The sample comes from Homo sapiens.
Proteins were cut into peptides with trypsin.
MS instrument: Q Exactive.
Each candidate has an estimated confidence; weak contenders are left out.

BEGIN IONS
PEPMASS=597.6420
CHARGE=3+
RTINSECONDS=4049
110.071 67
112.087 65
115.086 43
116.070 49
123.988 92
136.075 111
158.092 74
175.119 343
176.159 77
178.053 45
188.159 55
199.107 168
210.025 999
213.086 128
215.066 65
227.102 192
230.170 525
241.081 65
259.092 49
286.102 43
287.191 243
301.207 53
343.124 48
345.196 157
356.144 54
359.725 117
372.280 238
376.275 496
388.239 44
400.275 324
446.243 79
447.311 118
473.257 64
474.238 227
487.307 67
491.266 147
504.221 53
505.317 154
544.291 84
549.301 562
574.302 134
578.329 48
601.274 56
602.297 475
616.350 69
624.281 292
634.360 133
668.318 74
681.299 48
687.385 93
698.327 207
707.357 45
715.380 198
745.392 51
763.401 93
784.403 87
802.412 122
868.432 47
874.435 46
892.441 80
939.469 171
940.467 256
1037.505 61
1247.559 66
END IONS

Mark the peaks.
ion	m/z
intact tag	230.170
b1	345.196
int. PEE	356.144
y1	376.275
a2	446.243
b2	474.238
y2-H2O	487.307
y2	505.317
a3	574.302
b3	602.297
y3-H2O	616.350
y3	634.360
a4	687.385
b4	715.380
y4-H2O	745.392
y4	763.401
b5-H2O	784.403
b5	802.412
y5-H2O	874.435
y5	892.441

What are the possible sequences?
1. [TMT6plex]-DEQLSPEEEEK[TMT6plex]: near certain, 99%

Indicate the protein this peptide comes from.
Fos-related antigen 2 (FOSL2, P15408), residues 116 to 126.